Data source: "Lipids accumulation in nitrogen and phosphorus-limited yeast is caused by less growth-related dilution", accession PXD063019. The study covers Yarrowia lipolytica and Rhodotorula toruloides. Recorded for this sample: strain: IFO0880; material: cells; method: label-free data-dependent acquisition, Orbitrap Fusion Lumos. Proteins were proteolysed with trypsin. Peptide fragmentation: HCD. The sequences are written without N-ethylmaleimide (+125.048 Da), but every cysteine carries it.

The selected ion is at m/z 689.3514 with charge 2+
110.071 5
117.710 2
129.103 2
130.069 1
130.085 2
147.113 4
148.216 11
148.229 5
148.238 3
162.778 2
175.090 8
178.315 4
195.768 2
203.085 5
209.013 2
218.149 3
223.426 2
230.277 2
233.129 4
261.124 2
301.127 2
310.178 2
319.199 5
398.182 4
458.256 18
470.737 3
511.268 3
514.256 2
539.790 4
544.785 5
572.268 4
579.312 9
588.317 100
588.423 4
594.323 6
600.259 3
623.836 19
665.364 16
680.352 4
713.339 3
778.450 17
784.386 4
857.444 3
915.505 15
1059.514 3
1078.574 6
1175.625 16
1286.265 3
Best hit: MAPYHLAFQTAK
Reliability: 99%
Calculated monoisotopic mass: 1376.6911 Da; Error: -2.1 ppm; Intensity explained: 84%; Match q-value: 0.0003; Observed mass: 1376.688 Da; Residues the ladder does not order: F8-Q9
Assigned peaks:
110.071 5 imm H
117.710 2 unassigned
129.103 2 y1-H2O
130.069 1 unassigned
130.085 2 y1-NH3
147.113 4 y1
148.216 11 unassigned
148.229 5 unassigned
148.238 3 unassigned
162.778 2 unassigned
175.090 8 a2
178.315 4 unassigned
195.768 2 unassigned
203.085 5 b2
209.013 2 unassigned
218.149 3 y2
223.426 2 unassigned
230.277 2 unassigned
233.129 4 int(PY-CO)
261.124 2 int(PY)
301.127 2 unassigned
310.178 2 unassigned
319.199 5 y3
398.182 4 int(PYH)
458.256 18 y8^2
470.737 3 unassigned
511.268 3 int(PYHL)
514.256 2 unassigned
539.790 4 y9^2
544.785 5 unassigned
572.268 4 b10-NH3^2
579.312 9 y10-H2O^2
588.317 100 y10^2
588.423 4 unassigned
594.323 6 y5
600.259 3 b5
623.836 19 y11^2
665.364 16 y6
680.352 4 prec-H2O^2
713.339 3 b6
778.450 17 y7
784.386 4 b7
857.444 3 unassigned
915.505 15 y8
1059.514 3 b9
1078.574 6 y9
1175.625 16 y10
1286.265 3 unassigned